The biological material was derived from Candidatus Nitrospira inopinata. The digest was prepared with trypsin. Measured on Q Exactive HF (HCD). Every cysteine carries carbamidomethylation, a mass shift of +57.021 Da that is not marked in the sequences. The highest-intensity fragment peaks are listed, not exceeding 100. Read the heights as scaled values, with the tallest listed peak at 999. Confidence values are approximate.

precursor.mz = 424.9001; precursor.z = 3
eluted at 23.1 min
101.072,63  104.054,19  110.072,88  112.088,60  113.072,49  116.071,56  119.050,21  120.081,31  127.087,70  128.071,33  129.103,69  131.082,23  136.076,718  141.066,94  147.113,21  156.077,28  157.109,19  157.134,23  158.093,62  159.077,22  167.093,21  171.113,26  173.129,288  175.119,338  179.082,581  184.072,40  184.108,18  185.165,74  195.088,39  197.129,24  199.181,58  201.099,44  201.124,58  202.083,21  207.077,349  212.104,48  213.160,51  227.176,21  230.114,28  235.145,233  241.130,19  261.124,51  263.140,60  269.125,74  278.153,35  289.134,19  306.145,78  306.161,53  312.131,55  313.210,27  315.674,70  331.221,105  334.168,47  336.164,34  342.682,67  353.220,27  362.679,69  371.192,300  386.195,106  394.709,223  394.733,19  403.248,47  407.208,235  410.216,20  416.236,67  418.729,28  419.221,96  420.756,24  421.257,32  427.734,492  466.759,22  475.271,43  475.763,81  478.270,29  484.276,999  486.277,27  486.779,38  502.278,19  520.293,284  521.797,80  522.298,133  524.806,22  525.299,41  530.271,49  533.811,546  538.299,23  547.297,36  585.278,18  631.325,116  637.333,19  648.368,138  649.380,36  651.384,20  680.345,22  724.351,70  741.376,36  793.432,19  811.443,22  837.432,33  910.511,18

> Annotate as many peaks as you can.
{"110.072": "immonium H", "112.088": "immonium R-NH3", "136.076": "immonium Y", "157.109": "y1-H2O", "158.093": "y1-NH3", "167.093": "int(GH-CO)", "171.113": "int(LG)", "175.119": "y1", "179.082": "a1", "185.165": "int(VI-CO)", "195.088": "int(GH)", "199.181": "int(IL-CO)", "207.077": "b1", "213.160": "int(VI)", "227.176": "int(IL)", "278.153": "a2", "306.145": "b2", "313.210": "y2-H2O", "331.221": "y2", "334.168": "y5-NH3^2+", "342.682": "y5^2+", "362.679": "y6-NH3^2+", "371.192": "y6^2+", "418.729": "y7-H2O^2+", "421.257": "int(ILGH)", "427.734": "y7^2+", "475.271": "y8-H2O^2+", "475.763": "y8-NH3^2+", "484.276": "y8^2+", "524.806": "y9-H2O^2+", "525.299": "y9-NH3^2+", "530.271": "y4-NH3", "533.811": "y9^2+", "547.297": "y4", "724.351": "y6-NH3", "741.376": "y6", "837.432": "y7-NH3"}

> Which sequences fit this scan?
(carb)-YVILGHSERR (prob. 90%)